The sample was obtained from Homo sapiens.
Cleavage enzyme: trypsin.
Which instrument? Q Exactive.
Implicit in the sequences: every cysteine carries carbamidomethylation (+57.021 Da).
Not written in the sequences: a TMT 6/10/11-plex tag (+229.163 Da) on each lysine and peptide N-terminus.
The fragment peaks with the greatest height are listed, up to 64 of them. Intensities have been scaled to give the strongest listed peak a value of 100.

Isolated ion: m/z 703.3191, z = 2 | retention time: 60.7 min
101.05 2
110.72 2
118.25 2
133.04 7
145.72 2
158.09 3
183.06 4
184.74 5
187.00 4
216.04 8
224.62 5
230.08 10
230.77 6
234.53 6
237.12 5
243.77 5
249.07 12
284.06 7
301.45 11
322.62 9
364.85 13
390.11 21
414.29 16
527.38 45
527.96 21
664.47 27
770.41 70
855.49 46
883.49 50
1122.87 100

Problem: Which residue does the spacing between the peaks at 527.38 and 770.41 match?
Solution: The difference is 243.03, which corresponds to tyrosine (Y) with phosphorylation, residue mass 243.03.

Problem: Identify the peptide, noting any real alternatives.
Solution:
#1 ALLY(ph)LCGGDD [firm]

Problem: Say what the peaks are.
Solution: 249.07: y2; 414.29: b2; 527.38: b3; 770.41: b4; 883.49: b5; 230.08: internal GGD; 390.11: internal CGGD; 133.04: imm(C(cam)); 216.04: imm(Y(ph))

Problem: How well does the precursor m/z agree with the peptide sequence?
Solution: From the calculated m/z, 703.3172, an error of +2.6 ppm follows.

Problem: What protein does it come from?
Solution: Annexin A2 (ANXA2, P07355), residues 330 to 339 (not unique: other genes encoding it, 1).

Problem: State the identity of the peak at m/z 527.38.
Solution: The m/z 527.38 peak is b3, meaning the first 3 residues (ALL), charge 1+.

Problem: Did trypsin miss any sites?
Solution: No missed sites.